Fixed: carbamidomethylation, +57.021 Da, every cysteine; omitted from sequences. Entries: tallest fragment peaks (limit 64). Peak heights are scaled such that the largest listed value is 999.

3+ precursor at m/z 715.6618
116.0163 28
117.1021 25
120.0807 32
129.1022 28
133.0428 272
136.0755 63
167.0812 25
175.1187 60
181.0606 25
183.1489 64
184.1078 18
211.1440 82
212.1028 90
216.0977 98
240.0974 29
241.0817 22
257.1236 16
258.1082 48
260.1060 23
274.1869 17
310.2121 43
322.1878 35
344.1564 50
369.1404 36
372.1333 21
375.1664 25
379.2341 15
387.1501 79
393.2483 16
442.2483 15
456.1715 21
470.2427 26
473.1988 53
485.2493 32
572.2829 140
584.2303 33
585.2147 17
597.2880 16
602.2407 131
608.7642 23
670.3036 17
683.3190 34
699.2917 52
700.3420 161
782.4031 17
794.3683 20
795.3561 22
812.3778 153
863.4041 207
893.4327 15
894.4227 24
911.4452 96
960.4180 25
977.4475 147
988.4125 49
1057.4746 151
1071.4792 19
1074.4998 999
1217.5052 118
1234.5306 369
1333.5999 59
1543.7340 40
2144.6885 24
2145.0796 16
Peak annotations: y1 = 175.1187, y2 = 322.1878, y3 = 485.2493, y4 = 572.2829, y5 = 700.3420, y6 = 863.4041, y7 = 977.4475, y8 = 1074.4998, y9 = 1234.5306, y10 = 1333.5999, y12 = 1543.7340, b2 = 216.0977, b3 = 344.1564, b4 = 473.1988, b5 = 602.2407, b6 = 699.2917, b7 = 812.3778, b8 = 911.4452, b9 = 1071.4792, y5-NH3 = 683.3190, y7-NH3 = 960.4180, y8-NH3 = 1057.4746, y9-NH3 = 1217.5052, y9-H2O(2+) = 608.7642, b4-NH3 = 456.1715, b5-H2O = 584.2303, b5-NH3 = 585.2147, b7-H2O = 794.3683, b7-NH3 = 795.3561, b8-H2O = 893.4327, b8-NH3 = 894.4227, int. PL-CO = 183.1489, int. PN-CO = 184.1078, int. PL = 211.1440, int. PN = 212.1028, int. QQ = 257.1236, int. QQ(deam) = 258.1082, int. VC = 260.1060, int. PLV = 310.2121, int. QQ(deam)E-H2O = 369.1404, int. CPN = 372.1333, int. PNY = 375.1664, int. QQ(deam)E = 387.1501, int. PLVC = 470.2427, F immonium = 120.0807, C(cam) immonium = 133.0428, Y immonium = 136.0755
Suggested sequence: SQQQ(deam)EPLVCPNYQSYFR
Probability: 98%
Modifications: deamidation on Q4
Monoisotopic mass: 2143.9633 Da
Neutral mass: 2143.964 Da
Residues the ladder does not order: S1-Q2

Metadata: Species sampled: Homo sapiens. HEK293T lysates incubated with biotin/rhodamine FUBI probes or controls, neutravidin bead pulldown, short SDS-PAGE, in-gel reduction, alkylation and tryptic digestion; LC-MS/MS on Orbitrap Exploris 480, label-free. Conditions of this sample: strain: HEK293T; material: cell lysate pulldown; extract: neutravidin affinity pulldown. Proteins were cut into peptides with trypsin. The instrument used was Orbitrap Exploris 480. Fragment m/z values are singly charged equivalents where a charge could be assigned, and as recorded otherwise.